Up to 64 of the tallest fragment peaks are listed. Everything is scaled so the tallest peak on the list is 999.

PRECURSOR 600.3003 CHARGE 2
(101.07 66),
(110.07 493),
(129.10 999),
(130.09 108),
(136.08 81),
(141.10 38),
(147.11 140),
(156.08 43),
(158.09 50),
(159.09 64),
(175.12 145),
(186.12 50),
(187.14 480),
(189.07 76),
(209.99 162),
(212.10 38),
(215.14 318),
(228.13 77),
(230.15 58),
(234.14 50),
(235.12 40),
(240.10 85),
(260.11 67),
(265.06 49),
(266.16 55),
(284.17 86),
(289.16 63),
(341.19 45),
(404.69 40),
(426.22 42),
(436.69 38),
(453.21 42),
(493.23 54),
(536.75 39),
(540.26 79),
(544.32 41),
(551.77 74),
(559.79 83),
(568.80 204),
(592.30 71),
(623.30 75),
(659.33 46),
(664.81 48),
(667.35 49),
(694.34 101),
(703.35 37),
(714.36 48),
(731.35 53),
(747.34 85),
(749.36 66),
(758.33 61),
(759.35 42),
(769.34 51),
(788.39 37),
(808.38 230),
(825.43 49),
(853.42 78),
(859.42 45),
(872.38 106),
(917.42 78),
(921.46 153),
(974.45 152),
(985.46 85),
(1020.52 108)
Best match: TLLNAM(ox)NHGGR (99%)
Precursor mass error: -1.4 ppm
Labelled peaks: immonium H at 110.07, y1-NH3 at 158.09, y1 at 175.12, a2 at 187.14, b2 at 215.14, y3 at 289.16, y8-CH4SO++ at 404.69, y4 at 426.22, y8++ at 436.69, y9++ at 493.23, y5 at 540.26, y6-CH4SO at 623.30, y7-CH4SO at 694.34, y7 at 758.33, y8-CH4SO at 808.38, y8 at 872.38, y9-CH4SO at 921.46, y9 at 985.46

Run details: The proteins had been digested by trypsin. For these measurements the instrument was Q Exactive HF.